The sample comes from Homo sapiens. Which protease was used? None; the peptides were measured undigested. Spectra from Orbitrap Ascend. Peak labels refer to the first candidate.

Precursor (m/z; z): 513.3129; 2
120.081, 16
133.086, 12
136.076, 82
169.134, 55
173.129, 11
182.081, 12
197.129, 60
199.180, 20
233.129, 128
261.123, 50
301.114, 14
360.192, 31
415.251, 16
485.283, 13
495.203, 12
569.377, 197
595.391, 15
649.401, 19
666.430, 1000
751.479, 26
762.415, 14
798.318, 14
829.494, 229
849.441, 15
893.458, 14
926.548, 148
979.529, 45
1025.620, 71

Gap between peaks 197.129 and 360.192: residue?
The distance between the peaks is 163.063, which fits the residue mass of tyrosine (Y), 163.063.

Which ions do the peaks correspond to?
136.076: Imm-Y | 169.134: a2 | 197.129: b2 | 233.129: int. PY-CO | 261.123: int. PY | 360.192: b3 | 415.251: y7++ | 569.377: y5 | 649.401: y6-NH3 | 666.430: y6 | 829.494: y7 | 926.548: y8 | 1025.620: precursor

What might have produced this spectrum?
1. VPYPPLLRA 98%